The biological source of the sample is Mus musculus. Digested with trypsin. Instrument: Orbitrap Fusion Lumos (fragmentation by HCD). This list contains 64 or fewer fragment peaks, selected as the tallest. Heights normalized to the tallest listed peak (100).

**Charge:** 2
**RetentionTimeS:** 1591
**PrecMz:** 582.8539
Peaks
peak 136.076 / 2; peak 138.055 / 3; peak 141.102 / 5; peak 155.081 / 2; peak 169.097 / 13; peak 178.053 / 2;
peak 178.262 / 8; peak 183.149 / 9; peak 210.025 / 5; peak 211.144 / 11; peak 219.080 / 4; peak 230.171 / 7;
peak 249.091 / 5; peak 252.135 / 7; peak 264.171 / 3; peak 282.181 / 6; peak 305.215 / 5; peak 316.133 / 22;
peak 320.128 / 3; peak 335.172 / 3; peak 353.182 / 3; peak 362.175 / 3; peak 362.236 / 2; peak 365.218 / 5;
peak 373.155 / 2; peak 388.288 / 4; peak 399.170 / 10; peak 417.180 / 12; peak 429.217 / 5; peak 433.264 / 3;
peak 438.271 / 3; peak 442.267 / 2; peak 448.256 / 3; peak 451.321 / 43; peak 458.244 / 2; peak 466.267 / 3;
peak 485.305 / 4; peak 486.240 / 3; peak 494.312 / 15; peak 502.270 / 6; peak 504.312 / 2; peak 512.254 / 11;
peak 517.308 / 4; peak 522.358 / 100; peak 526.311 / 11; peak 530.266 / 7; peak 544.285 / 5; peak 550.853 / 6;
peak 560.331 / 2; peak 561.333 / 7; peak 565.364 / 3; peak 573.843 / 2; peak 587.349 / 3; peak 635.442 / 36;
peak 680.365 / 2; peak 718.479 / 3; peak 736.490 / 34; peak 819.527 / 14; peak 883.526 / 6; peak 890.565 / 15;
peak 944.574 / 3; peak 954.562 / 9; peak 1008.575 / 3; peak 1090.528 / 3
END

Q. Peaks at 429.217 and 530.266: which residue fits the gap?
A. gap=101.049; residue=threonine (T); residue mass=101.048

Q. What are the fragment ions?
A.
- 451.321: y1
- 522.358: y2
- 635.442: y3
- 736.490: y4
- 883.526: y5
- 442.267: y5^2
- 954.562: y6
- 526.311: y7^2
- 211.144: b2
- 282.181: b3
- 429.217: b4
- 530.266: b5
- 718.479: y4-H2O
- 819.527: y5-CH4SO
- 433.264: y5-H2O^2
- 890.565: y6-CH4SO
- 494.312: y7-CH4SO^2
- 517.308: y7-H2O^2
- 264.171: b3-H2O
- 365.218: b4-CH4SO
- 466.267: b5-CH4SO
- 512.254: b5-H2O
- 183.149: a2
- 502.270: a5
- 550.853: precursor-CH4SO^2
- 573.843: precursor-H2O^2
- 141.102: PA-CO internal
- 169.097: PA internal
- 219.080: AM[+15.9949] internal
- 249.091: M[+15.9949]T internal
- 316.133: PAM[+15.9949] internal
- 320.128: AM[+15.9949]T internal
- 362.175: M[+15.9949]TI internal
- 417.180: PAM[+15.9949]T internal
- 305.215: whole tag

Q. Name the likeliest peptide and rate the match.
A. IPAM[+15.9949]TIAK[+304.2071]
Confidence: secure, 99%

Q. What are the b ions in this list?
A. b2, b3, b4 and b5.